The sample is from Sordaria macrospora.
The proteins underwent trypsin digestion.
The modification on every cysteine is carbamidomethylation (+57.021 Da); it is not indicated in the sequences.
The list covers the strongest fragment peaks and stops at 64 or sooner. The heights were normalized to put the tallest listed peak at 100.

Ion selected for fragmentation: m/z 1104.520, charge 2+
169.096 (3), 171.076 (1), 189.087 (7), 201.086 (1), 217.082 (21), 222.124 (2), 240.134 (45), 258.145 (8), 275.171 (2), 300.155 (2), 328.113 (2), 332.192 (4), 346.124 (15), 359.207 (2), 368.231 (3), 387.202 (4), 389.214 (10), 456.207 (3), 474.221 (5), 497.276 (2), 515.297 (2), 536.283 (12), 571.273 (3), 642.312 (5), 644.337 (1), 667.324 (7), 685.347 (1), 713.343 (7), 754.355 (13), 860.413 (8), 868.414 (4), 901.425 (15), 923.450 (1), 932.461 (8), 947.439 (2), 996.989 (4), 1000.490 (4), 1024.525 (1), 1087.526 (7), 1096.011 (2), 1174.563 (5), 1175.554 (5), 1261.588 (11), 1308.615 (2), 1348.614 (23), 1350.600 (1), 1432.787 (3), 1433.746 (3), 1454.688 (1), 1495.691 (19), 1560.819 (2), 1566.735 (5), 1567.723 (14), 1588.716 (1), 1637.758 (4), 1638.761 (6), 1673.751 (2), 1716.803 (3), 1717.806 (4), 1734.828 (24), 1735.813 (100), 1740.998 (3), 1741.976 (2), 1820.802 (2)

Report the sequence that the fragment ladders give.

Neutral precursor mass: 2207.025 Da, from m/z 1104.520 at charge 2+.

y ladder from the C-terminus, baseline water + proton = 19.018:
y? 275.171: +256.153 = a gap that could be K + Q
y? 332.192: +57.021 = G
y? 389.214: +57.022 = G
y? 536.283: +147.069 = F
y? 667.324: +131.041 = M
y? 754.355: +87.031 = S
y? 901.425: +147.070 = F
y? 1000.490: +99.065 = V
y? 1087.526: +87.036 = S
y? 1174.563: +87.037 = S
y? 1261.588: +87.025 = S
y? 1348.614: +87.026 = S
y? 1495.691: +147.077 = F
y? 1566.735: +71.044 = A
y? 1637.758: +71.023 = A
y? 1734.828: +97.070 = P
The last y ion falls 473.20 short of MH+, which corresponds to an unassigned stretch

b ladder, read from the N-terminal end, beginning with a proton (1.007):
b2 217.082: +216.075 = a gap that could be D + T, or E + S
b3 346.124: +129.042 = E
b4 474.221: +128.097 = K
b5 571.273: +97.052 = P
b6 642.312: +71.039 = A
b7 713.343: +71.031 = A
b8 860.413: +147.070 = F
b9 947.439: +87.026 = S
b? 1454.688: +507.249 = an unassigned stretch

Sequence with mass gaps: [gap 216.075]EKPAAFSSSSVFSMFGG[gap 256.153].

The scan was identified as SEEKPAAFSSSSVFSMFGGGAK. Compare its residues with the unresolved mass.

Gap 216.075 -> SE (216.075)
Gap 256.153 -> GAK (256.154)
Total: 2207.020 Da calculated, 2207.025 Da from the precursor.

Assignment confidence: near certain, 99%
Identified fragments: 240.134 internal PAA, 1734.828 y18, 1348.614 y14, 217.082 b2, 1495.691 y15, 901.425 y9, 346.124 b3, 754.355 y8, 536.283 y6, 1261.588 y13, 389.214 y5, 258.145 y3-NH3, 860.413 b8, 713.343 b7, 1087.526 y11, 189.087 a2, 667.324 y7, 1638.761 y17 M+1, 474.221 b4, 1566.735 y16, 642.312 b6, 1174.563 y12, 1000.490 y10, 387.202 internal PAAF, 1717.806 y18-NH3, 332.192 y4, 1637.758 y17, 571.273 b5, 1716.803 y18-H2O, 169.096 internal PA, 368.231 internal KPAA, 456.207 b4-H2O, 328.113 b3-H2O, 275.171 y3, 1096.011 prec-NH3^2, 947.439 b9, 685.347 a7, 1454.688 b14, 923.450 y19-NH3^2